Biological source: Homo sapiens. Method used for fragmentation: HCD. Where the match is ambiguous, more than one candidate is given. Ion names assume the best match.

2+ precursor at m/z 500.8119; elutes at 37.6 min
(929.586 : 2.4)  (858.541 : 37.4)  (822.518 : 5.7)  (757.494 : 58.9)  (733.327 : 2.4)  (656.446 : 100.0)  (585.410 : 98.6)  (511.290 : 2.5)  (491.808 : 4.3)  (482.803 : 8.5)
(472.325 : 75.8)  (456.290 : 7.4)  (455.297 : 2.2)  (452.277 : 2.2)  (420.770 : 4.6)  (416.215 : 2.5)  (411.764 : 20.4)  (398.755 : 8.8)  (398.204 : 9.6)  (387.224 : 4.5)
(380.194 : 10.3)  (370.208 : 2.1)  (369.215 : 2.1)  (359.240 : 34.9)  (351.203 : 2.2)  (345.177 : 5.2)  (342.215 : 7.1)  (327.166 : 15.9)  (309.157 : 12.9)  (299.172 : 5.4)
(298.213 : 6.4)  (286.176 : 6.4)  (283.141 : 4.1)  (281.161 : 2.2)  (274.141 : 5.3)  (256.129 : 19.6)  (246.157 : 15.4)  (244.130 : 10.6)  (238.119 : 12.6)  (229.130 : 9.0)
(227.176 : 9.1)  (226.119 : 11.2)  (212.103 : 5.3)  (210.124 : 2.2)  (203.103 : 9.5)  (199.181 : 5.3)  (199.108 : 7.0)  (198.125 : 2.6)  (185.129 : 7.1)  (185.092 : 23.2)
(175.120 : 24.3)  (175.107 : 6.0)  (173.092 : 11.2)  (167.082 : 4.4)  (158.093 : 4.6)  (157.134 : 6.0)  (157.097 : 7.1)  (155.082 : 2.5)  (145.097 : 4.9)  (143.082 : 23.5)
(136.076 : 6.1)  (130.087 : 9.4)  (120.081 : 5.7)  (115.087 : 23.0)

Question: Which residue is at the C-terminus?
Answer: Arginine, written R.

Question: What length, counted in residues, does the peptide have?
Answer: A total of 10 residues.

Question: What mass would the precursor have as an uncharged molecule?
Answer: Neutral mass: 999.609 Da; formula: (m/z − 1.00728) × 2.

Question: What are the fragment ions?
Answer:
175.12	y1+ +R
246.16	y2+ +A
359.24	y3+ +I
472.33	y4+ +L
585.41	y5+ +I
656.45	y6+ +A
757.49	y7+ +T
858.54	y8+ +T
929.59	y9+ +A
143.08	b2+ +AA
244.13	b3+ +T
345.18	b4+ +T
416.22	b5+ +A
158.09	y1-NH3+
229.13	y2-NH3+
342.22	y3-NH3+
455.30	y4-NH3+
420.77	y8-H2O++
456.29	y9-H2O++
226.12	b3-H2O+
327.17	b4-H2O+
398.20	b5-H2O+
511.29	b6-H2O+
115.09	a2+
491.81	p-H2O++
145.10	int(AT-CO)
155.08	int(AT-H2O)
157.13	int(AI-CO)
173.09	int(AT)
175.11	int(TT-CO)
185.09	int(TT-H2O)
185.13	int(AI)
199.18	int(IL-CO)
203.10	int(TT)
227.18	int(IL)
256.13	int(ATT-H2O)
274.14	int(ATT)
286.18	int(TAI)
298.21	int(AIL)
387.22	int(TTAI)

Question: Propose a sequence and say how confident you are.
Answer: AATTAILIAR
Confidence: confident

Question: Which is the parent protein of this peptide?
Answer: Glia-derived nexin (SERPINE2, P07093), residues 356 to 365.